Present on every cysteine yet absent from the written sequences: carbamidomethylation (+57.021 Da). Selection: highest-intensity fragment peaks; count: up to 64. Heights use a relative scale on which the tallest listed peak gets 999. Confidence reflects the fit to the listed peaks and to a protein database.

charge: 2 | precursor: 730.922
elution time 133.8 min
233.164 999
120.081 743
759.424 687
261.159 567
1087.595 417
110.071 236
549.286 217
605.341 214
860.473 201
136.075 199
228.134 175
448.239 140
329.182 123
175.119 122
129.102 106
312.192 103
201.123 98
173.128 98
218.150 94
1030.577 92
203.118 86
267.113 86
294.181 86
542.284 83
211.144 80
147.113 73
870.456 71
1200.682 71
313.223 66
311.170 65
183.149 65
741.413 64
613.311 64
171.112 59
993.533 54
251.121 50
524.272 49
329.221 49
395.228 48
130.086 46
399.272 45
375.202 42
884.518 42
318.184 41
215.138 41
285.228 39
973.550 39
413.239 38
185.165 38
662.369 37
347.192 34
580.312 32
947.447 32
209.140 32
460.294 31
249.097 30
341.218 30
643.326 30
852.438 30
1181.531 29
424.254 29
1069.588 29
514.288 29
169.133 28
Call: LFIGGLTPLTTEAK [99%]
Modifications: none; Chemical formula: C68H113N15O20; Theoretical neutral mass: 1459.8286 Da; Explained intensity: 73%; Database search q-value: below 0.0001; Protein: Putative heterogeneous nuclear ribonucleoprotein (A0A3Q0KG14); Residues: 19-32; Protein's organism: Schistosoma mansoni; Observed mass: 1459.829 Da; Residues whose order the peaks leave open: L1-F2
Matched peaks: 147.113 [y1] | 218.150 [y2] | 347.192 [y3] | 448.239 [y4] | 549.286 [y5] | 662.369 [y6] | 759.424 [y7] | 860.473 [y8] | 973.550 [y9] | 1030.577 [y10] | 1087.595 [y11] | 1200.682 [y12] | 261.159 [b2] | 129.102 [y1-18] | 130.086 [y1-17] | 201.123 [y2-17] | 329.182 [y3-18] | 741.413 [y7-18] | 1069.588 [y11-18] | 233.164 [a2] | 171.112 [IG internal] | 183.149 [PL-28 internal] | 211.144 [PL internal] | 215.138 [LT internal] | 228.134 [IGG internal] | 294.181 [LTP-18 internal] | 312.192 [LTP internal] | 341.218 [IGGL internal] | 375.202 [FIGG internal] | 413.239 [TPLT internal] | 542.284 [PLTTE internal] | 120.081 [imm F]

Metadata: The sample material stems from Schistosoma mansoni. Sample conditions: material: male posterior third (back end); time: adult, 45 days after mouse infection; sex: male. The peptides come from proteins digested with trypsin.